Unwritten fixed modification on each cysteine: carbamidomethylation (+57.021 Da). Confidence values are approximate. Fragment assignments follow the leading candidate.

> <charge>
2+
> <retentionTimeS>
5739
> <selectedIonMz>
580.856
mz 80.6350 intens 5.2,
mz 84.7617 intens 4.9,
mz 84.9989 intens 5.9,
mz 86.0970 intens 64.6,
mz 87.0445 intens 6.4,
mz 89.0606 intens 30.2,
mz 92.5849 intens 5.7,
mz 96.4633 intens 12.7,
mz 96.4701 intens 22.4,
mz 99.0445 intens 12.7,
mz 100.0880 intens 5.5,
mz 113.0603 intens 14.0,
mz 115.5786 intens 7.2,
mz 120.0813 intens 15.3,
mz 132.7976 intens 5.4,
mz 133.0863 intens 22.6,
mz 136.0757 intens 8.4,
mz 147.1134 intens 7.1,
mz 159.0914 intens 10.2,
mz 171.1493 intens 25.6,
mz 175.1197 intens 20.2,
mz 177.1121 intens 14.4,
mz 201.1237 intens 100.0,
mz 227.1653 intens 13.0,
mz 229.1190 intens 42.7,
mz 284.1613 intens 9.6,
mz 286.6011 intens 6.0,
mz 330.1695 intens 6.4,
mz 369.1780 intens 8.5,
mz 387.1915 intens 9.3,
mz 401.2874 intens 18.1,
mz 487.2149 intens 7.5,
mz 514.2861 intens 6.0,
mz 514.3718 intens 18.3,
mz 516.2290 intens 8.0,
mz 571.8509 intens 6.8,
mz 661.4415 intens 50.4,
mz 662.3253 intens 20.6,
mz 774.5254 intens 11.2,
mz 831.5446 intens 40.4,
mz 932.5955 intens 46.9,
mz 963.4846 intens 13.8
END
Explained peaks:
m/z 175.1197: y1 +R
m/z 401.2874: y3 +LI
m/z 514.3718: y4 +L
m/z 661.4415: y5 +F
m/z 774.5254: y6 +L
m/z 831.5446: y7 +G
m/z 932.5955: y8 +T
m/z 229.1190: b2 +DL
m/z 330.1695: b3 +T
m/z 387.1915: b4 +G
m/z 369.1780: b4-H2O
m/z 201.1237: a2
m/z 571.8509: parent-H2O^2
m/z 86.0970: immonium L/I
m/z 120.0813: immonium F
Possible sequences:
* DLTGLFLLIR (very strong)
Mods: none
Theoretical neutral mass: 1159.6965 Da
Explained intensity: 60%
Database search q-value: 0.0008
Protein: L-glutamine amidohydrolase (WBGene00107185, A0A2A6C653)
Protein positions: 121-130
Organism: Pristionchus pacificus
Neutral mass: 1159.697 Da

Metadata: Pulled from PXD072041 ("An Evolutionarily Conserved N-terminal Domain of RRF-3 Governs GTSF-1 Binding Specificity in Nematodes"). The study covers Caenorhabditis briggsae and Pristionchus pacificus. Protein digestion was performed with trypsin. Precursors were fragmented using HCD; instrument: Q Exactive Plus.